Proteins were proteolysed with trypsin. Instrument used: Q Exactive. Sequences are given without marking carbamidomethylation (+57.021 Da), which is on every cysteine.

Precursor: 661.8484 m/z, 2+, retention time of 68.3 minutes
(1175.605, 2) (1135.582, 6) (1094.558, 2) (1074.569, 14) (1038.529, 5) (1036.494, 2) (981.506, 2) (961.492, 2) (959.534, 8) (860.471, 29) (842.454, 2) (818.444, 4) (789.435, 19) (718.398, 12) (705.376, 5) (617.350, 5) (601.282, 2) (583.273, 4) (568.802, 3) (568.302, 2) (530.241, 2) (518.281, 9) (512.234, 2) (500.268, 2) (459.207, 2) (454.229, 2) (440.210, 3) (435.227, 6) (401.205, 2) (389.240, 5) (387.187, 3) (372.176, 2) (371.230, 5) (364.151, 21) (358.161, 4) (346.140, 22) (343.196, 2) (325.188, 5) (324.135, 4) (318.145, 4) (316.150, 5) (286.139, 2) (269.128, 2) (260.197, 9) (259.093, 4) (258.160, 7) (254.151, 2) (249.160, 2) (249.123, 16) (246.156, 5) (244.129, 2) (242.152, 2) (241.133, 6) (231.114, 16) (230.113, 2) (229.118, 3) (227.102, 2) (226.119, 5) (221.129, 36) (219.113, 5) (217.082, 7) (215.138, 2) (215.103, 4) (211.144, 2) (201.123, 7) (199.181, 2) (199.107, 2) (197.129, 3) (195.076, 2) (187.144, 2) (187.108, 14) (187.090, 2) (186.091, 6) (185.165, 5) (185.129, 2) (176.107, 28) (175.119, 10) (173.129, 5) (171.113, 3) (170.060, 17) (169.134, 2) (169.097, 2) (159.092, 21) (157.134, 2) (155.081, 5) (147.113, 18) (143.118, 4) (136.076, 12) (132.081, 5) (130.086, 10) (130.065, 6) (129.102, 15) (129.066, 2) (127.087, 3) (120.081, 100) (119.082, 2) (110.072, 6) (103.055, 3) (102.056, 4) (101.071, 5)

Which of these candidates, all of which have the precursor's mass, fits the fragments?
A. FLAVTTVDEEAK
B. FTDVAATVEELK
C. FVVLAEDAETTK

B, i.e. FTDVAATVEELK. The matched b and y ions number 2 for A, 13 for B and 2 for C.

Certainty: 99%
Peak identities: immonium E (102.056); immonium F (120.081); y1-H2O (129.102); y1-NH3 (130.086); internal VA-CO (143.118); y1 (147.113); internal VA (171.113); internal TV-CO (173.129); internal DV-CO (187.108); internal TV (201.123); internal DV (215.103); internal TD (217.082); a2 (221.129); internal AAT-H2O (226.119); internal VE (229.118); b2-H2O (231.114); internal VAA (242.152); internal AAT (244.129); b2 (249.123); internal EE (259.093); y2 (260.197); internal DVA (286.139); internal TDV (316.150); internal VAAT (343.196); b3-H2O (346.140); internal VEE (358.161); b3 (364.151); y3-H2O (371.230); internal EEL (372.176); internal TDVA (387.187); y3 (389.240); internal ATVE (401.205); internal TVEE (459.207); y4-H2O (500.268); y4 (518.281); y5 (617.350); y6 (718.398); y7 (789.435); y8-H2O (842.454); y8 (860.471); y9 (959.534); y10 (1074.569); y11 (1175.605)